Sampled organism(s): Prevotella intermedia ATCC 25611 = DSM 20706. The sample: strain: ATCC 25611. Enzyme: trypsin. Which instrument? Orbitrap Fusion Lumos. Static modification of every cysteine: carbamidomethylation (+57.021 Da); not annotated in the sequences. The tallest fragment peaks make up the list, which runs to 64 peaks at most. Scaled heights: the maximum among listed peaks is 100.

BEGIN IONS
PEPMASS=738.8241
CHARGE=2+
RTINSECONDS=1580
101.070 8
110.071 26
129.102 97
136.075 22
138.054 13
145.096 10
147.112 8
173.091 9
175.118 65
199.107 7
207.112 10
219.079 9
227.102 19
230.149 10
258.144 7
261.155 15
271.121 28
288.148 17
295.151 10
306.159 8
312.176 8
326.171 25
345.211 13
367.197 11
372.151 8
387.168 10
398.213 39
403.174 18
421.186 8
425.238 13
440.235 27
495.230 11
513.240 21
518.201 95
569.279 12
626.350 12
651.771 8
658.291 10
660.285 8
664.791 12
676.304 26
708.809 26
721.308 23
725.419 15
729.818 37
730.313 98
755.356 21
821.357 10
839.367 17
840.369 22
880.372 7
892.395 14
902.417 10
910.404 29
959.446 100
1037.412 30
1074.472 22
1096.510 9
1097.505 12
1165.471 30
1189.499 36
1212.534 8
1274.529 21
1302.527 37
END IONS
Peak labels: 101.070: Imm-Q; 110.071: Imm-H; 175.118: y1; 271.121: b2-NH3; 288.148: b2; 295.151: y2-NH3; 312.176: y2; 403.174: b3; 440.235: y3; 518.201: b4; 569.279: y4; 651.771: b10^2; 664.791: y10-NH3^2; 729.818: parent-H2O^2; 730.313: parent-NH3^2; 755.356: y5; 902.417: y6; 959.446: y7; 1037.412: b8; 1074.472: y8; 1165.471: b9; 1189.499: y9; 1274.529: a10; 1302.527: b10
Top candidate: MRDDGFWEQHR
Assignment confidence: high
Modifications: none
Elemental formula: C63H89N21O19S
Theoretical neutral mass: 1475.6364 Da
Intensity explained: 54%
Bond coverage: 9 of 10
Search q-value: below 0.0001
Order not shown by the fragments: M1-R2